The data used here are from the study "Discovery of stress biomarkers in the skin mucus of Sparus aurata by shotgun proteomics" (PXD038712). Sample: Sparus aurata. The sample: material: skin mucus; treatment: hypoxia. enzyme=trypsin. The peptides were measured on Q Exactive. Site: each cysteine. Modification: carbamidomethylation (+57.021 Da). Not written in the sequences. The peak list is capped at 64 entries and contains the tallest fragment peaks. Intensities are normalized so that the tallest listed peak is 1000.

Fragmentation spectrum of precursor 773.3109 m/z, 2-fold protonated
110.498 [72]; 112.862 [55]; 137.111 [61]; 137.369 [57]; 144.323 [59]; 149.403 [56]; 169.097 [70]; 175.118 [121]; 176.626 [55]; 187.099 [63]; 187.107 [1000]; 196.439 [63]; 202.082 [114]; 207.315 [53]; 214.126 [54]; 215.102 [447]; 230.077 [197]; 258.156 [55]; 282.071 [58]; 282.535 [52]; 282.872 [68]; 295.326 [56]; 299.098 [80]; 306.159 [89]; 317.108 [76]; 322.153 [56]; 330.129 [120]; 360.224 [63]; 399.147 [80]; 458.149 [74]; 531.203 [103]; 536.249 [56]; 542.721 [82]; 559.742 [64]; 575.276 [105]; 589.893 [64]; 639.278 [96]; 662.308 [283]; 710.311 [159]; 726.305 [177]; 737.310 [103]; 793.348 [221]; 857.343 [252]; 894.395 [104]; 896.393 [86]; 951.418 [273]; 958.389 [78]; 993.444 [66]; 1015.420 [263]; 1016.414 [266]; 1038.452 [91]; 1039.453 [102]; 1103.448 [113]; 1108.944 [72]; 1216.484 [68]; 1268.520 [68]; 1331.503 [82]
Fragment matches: y1 at 175.118, a2 at 187.107, internal NS at 202.082, b2 at 215.102, internal DN at 230.077, y2-CH4SO at 258.156, internal DNS-H2O at 299.098, internal DNS at 317.108, y2 at 322.153, b3 at 330.129, b5 at 531.203, y10-H2O^2 at 542.721, y5-CH4SO at 575.276, y5 at 639.278, y6-CH4SO at 662.308, y6 at 726.305, y7-CH4SO at 793.348, y7 at 857.343, y8-CH4SO at 894.395, y9-CH4SO at 951.418, y8 at 958.389, y9 at 1015.420, y10-CH4SO at 1038.452, y10-CH4SO iso1 at 1039.453, y11 at 1216.484, y12 at 1331.503
Proposed sequence: DVDNSGTMSSTEM[Oxidation]R (confidence 55%) or DVDNSGTM[Oxidation]SSTEMR (confidence 45%)
Too few site-determining ions to place the modification firmly.
Protein: Calpain-2 catalytic subunit (CAPN2, A0A671TFU1)
Protein positions: 603-616
Protein's organism: Sparus aurata